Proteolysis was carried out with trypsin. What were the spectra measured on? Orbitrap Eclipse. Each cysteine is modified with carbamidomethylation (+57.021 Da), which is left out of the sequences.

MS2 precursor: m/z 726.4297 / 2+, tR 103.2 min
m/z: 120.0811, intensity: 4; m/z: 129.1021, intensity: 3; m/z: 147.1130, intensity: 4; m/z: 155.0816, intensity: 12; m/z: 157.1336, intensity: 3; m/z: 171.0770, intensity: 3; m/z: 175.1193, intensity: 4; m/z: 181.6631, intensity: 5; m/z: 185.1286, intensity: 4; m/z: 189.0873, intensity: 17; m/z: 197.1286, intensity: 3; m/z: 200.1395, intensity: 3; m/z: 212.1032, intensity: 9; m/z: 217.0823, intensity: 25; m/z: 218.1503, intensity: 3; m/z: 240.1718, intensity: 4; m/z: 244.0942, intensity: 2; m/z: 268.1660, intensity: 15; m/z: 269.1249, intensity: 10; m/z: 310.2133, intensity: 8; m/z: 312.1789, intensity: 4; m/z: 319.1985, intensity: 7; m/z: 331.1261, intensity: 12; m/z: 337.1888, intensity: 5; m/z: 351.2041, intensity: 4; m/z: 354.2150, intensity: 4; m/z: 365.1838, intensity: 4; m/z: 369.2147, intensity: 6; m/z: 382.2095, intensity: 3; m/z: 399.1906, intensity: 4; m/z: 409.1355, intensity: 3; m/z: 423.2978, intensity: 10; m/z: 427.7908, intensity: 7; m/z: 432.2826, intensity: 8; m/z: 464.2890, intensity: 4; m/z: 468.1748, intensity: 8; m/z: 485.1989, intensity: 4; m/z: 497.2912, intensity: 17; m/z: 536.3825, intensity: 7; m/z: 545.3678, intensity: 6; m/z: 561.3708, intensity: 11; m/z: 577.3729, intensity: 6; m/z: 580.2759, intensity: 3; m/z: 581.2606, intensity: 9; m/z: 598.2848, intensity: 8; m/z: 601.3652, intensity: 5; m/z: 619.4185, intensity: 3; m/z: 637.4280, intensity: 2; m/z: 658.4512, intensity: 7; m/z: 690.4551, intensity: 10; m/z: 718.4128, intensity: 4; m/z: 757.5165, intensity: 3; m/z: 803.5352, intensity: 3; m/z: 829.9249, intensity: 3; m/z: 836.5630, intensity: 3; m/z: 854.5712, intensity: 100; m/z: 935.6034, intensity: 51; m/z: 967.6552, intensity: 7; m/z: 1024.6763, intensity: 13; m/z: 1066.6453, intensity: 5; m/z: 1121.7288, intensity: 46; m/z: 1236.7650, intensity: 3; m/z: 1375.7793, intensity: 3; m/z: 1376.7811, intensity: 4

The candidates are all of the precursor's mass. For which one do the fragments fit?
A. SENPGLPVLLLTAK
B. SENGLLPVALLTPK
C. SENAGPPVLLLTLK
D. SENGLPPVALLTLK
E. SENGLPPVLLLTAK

A = SENPGLPVLLLTAK. How many b and y ions does each candidate match? 17 for A, 5 for B, 5 for C, 10 for D and 14 for E.

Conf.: almost certain
Peak identities:
129.1021	y1-H2O
147.1130	y1
155.0816	internal PG
189.0873	a2
197.1286	internal PV
200.1395	y2-H2O
212.1032	internal NP
217.0823	b2
218.1503	y2
244.0942	internal EN
268.1660	internal PGL
269.1249	internal NPG
310.2133	internal LPV
319.1985	y3
331.1261	b3
382.2095	internal NPGL
423.2978	internal LPVL
427.7908	y8^2
432.2826	y4
464.2890	internal PGLPV
468.1748	b5-NH3
485.1989	b5
536.3825	internal PVLLL
545.3678	y5
561.3708	y11^2
577.3729	internal PGLPVL
580.2759	b6-H2O
581.2606	b6-NH3
598.2848	b6
637.4280	internal PVLLLT
658.4512	y6
757.5165	y7
836.5630	y8-H2O
854.5712	y8
967.6552	y9
1024.6763	y10
1121.7288	y11